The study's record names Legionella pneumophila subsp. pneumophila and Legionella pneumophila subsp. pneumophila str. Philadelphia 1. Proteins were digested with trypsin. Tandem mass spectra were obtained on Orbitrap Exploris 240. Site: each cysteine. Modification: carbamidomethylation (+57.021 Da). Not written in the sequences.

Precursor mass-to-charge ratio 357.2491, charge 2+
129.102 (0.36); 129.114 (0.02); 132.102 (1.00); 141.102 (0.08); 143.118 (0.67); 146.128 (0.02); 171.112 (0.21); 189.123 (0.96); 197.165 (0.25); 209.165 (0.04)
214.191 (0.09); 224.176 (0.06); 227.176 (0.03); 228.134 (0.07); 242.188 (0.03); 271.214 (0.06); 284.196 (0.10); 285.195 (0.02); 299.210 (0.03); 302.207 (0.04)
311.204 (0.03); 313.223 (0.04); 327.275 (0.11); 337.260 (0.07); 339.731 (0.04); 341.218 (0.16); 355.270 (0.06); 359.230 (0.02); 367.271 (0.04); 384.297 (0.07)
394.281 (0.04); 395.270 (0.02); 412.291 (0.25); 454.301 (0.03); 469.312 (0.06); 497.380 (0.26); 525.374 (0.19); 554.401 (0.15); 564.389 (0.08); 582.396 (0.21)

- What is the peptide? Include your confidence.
  KILGLGL (prob. 0.98)

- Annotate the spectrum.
  132.102 [y1], 189.123 [y2], 497.380 [a5], 412.291 [b4], 582.396 [b6], 171.112 [y2-H2O], 525.374 [b5], 341.218 [y4-H2O], 554.401 [a6], 327.275 [a3], 284.196 [y3-H2O], 214.191 [a2], 564.389 [b6-H2O], 228.134 [int. GLG], 337.260 [b3-H2O], 384.297 [a4], 355.270 [b3], 224.176 [b2-H2O], 394.281 [b4-H2O], 302.207 [y3], 242.188 [b2], 227.176 [int. IL], 359.230 [y4]

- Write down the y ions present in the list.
  y1, y2, y3 and y4.